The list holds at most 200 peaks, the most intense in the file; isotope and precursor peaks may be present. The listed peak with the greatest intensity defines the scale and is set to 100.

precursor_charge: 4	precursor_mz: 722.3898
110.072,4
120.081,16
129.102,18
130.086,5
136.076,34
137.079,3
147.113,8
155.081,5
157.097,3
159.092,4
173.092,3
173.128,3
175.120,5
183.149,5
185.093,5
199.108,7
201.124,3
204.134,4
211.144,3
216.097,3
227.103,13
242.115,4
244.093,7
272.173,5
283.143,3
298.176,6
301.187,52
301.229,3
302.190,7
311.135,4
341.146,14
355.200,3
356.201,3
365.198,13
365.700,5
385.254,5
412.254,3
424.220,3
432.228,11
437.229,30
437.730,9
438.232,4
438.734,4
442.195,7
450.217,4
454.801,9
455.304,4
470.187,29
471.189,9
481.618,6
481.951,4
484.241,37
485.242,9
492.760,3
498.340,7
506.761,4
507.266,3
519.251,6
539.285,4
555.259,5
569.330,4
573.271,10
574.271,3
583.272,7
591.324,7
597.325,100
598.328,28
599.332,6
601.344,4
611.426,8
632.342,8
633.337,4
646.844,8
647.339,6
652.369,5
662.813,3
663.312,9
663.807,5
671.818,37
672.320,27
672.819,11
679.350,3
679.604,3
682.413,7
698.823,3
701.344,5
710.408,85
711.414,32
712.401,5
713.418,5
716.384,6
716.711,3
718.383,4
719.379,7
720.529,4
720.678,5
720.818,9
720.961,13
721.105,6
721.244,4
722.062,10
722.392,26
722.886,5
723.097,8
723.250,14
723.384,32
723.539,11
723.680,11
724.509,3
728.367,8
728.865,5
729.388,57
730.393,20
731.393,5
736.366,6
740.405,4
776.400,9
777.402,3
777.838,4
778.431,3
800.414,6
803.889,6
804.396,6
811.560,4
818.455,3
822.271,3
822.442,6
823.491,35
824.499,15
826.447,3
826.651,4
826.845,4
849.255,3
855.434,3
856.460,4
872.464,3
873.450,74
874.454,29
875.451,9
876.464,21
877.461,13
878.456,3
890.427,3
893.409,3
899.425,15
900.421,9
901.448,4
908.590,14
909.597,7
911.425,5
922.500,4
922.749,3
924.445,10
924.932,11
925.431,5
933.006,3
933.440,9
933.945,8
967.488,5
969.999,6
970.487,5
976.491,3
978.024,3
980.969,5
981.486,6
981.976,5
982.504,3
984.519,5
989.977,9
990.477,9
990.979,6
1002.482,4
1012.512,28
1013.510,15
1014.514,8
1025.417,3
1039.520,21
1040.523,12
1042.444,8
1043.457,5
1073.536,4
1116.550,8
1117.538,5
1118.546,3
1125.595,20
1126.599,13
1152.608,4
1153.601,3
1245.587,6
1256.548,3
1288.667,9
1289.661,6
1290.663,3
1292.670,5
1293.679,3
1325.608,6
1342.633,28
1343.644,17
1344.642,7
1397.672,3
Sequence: MRPGDLAQASMHTPIN(deam)GSLPSLLLLPR (45%); alternatively none of these (55%)
Observed mass: 2885.530 Da
Annotation:
110.07: immonium H
175.12: y1+
272.17: y2+
385.25: y3+
424.22: b4-H2O+
454.80: y8++
455.30: y8++ isotope
498.34: y4+
611.43: y5+
698.82: b13++
722.39: p++++
724.51: y6+
803.89: b15++
804.40: b15++ isotope
872.46: b25+++
908.59: y8+
909.60: y8+ isotope
924.45: b18-H2O++
924.93: b18-NH3++
925.43: b18-NH3++ isotope
933.44: b18++
933.95: b18++ isotope
980.97: b19-H2O++
989.98: b19++
990.48: b19++ isotope
990.98: b19++ 2nd isotope

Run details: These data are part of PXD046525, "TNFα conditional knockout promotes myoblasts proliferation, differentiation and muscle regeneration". Organism: Mus musculus. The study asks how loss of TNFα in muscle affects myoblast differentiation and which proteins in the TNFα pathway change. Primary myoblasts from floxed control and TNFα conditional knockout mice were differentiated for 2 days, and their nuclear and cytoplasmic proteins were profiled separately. The sample was digested using trypsin. Measured on Orbitrap Exploris 480 (HCD).